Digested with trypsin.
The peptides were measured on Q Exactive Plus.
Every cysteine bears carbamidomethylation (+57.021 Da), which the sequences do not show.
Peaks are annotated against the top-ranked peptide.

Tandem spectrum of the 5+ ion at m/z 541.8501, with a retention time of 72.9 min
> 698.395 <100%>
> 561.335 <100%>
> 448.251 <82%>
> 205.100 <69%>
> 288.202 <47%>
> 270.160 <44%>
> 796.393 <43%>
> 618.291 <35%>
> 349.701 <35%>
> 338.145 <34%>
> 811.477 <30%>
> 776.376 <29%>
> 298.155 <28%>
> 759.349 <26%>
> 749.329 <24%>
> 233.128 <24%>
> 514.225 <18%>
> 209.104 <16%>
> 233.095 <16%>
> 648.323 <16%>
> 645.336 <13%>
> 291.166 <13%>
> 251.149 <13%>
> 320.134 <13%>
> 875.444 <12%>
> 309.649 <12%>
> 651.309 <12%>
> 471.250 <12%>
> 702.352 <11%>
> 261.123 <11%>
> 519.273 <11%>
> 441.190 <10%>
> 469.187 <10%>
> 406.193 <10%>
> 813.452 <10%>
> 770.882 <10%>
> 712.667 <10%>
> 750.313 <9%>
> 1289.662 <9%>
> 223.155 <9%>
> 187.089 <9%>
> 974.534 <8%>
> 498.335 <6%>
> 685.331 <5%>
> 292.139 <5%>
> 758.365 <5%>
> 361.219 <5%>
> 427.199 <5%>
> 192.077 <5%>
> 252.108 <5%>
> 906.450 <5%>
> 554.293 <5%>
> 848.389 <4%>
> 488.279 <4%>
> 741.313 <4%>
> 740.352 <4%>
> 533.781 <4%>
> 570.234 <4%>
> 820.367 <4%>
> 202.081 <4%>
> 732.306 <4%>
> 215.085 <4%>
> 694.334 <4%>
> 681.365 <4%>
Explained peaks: y3 +VSR 361.219, y4 +S 448.251, y5 +L 561.335, y6 +H 698.395, y6²⁺ 349.701, y7 +L 811.477, y8 +Y 974.534, y11 +SNN 1289.662, y11²⁺ 645.336, y12²⁺ +N 702.352, y13²⁺ +H 770.882, y18³⁺ 712.667, b2 +TM 233.095, b5 +EAH 570.234, y6-NH3 681.365, b2-H2O 215.085, a2 205.100, internal-NS 202.081, internal-AH 209.104, internal-LH-CO 223.155, internal-PY-CO 233.128, internal-LH 251.149, internal-HN 252.108, internal-PY 261.123, internal-EAH-H2O 320.134, internal-EAH 338.145, internal-MEAH 469.187
Peptide call: TMEAHPYSTM(ox)HNSNNYLHLSVSR
Match probability: 0.99
Close rivals: none in contention
Mods: oxidation on M10
Chemical formula: C114H173N35O38S2
Calculated mass: 2704.2122 Da
Observed mass: 2704.214 Da
Order not fixed by the main ion series: T1-M2, E3-H5, P6-M10, S13-N15, V21-R23